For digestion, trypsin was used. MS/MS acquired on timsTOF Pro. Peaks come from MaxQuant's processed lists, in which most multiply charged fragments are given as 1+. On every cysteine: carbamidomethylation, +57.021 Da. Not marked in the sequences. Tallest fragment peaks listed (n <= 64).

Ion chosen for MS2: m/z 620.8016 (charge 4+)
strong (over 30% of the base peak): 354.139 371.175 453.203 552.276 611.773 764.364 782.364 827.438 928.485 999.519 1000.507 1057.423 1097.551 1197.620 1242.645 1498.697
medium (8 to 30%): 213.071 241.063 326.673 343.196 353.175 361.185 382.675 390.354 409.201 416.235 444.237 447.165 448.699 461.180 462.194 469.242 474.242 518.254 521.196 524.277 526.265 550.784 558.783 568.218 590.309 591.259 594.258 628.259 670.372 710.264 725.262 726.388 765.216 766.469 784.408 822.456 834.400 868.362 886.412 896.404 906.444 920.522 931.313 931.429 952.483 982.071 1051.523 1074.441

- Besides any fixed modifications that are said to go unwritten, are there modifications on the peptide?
  Modifications to report: none.

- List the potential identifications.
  {"SHEVVETMCPLPTATTGNVHTAK": 0.99}

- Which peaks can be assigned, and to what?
  726.388 = y7, 827.438 = y8, 928.485 = y9, 999.519 = y10, 550.784 = y11++, 1197.620 = y12, 784.408 = y15++, 354.139 = b3, 453.203 = b4, 552.276 = b5, 782.364 = b7, 326.673 = y6-NH3++, 590.309 = y12-H2O++, 764.364 = b7-H2O, 382.675 = b7-H2O++, 371.175 = internal CPL

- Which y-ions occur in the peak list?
  y7, y8, y9, y10, y11, y12 and y15.

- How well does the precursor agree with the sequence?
  Error -2.5 ppm vs. calculated m/z 620.8032.

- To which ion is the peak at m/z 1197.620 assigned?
  The m/z 1197.620 peak is y12, meaning the last 12 residues (PTATTGNVHTAK), charge 1+.

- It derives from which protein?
  KN motif and ankyrin repeat domain-containing protein 2 (Kank2, Q8BX02), residues 383 to 405.